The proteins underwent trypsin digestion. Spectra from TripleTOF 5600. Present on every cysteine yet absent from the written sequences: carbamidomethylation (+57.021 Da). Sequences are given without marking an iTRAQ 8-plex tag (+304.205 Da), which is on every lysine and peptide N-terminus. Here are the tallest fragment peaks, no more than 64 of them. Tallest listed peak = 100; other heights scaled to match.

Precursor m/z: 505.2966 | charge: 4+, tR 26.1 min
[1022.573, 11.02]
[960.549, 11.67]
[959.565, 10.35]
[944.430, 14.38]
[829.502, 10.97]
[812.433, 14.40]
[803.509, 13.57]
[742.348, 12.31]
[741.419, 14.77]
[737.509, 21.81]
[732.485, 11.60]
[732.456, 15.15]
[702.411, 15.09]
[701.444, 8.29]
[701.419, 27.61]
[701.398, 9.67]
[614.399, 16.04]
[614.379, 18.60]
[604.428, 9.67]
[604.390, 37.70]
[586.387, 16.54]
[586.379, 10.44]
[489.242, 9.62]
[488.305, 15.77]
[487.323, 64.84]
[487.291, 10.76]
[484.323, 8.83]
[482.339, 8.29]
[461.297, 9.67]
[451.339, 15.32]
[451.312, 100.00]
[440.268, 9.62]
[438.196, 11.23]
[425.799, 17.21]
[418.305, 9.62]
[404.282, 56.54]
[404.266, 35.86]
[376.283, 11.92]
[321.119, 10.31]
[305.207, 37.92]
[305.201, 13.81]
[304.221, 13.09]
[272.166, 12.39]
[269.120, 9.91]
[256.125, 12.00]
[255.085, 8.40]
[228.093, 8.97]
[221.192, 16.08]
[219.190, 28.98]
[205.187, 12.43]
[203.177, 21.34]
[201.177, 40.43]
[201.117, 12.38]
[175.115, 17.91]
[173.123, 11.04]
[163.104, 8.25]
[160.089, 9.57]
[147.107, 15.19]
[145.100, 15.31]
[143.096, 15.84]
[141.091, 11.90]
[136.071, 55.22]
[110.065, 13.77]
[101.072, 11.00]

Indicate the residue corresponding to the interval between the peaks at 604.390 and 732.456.
The separation is 128.066, consistent with glutamine (Q) at residue mass 128.059.

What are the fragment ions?
| m/z | ion |
|---|---|
| 451.312 | y(1) |
| 614.379 | y(2) |
| 701.419 | y(3) |
| 404.282 | b(1) |
| 604.390 | b(3) |
| 732.456 | b(4) |
| 812.433 | y(4)-NH3 |
| 487.323 | b(2)-H2O |
| 586.387 | b(3)-H2O |
| 959.565 | b(7)-H2O |
| 960.549 | b(7)-NH3 |
| 376.283 | a(1) |

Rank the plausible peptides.
VTVQASSVIQSYK - confident